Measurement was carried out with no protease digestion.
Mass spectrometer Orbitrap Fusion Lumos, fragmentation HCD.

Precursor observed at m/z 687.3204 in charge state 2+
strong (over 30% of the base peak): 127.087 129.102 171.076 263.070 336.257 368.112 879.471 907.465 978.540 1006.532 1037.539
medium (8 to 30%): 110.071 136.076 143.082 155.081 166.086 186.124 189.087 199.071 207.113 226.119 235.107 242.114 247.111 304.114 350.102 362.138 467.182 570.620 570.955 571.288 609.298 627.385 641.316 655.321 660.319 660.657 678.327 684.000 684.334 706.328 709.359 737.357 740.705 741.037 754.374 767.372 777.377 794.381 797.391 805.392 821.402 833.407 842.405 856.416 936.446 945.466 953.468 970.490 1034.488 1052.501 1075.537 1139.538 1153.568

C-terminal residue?
It is serine (S).

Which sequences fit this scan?
YASGRTTGIVM[+15.9949]DS
ID confidence: very high, 99%

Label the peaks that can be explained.
136.08 immonium Y
207.11 a2+
235.11 b2+
304.11 y3-CH4SO+
350.10 y3-H2O+
362.14 internal VM[+15.9949]D
368.11 y3+
467.18 y4+
655.32 p-CH4SO++
709.36 a7+
737.36 b7+
794.38 b8+
879.47 a9+
907.47 b9+
978.54 a10+
1006.53 b10+
1034.49 y10-H2O+
1052.50 y10+
1075.54 y11-CH4SO+
1139.54 y11+
1153.57 b11+

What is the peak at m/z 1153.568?
m/z 1153.568 represents b11+, namely the first 11 residues (YASGRTTGIVM), charge 1+.

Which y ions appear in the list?
y3, y4, y10 and y11.

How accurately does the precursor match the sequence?
Since the calculated m/z is 687.3219, the error works out to -2.2 ppm.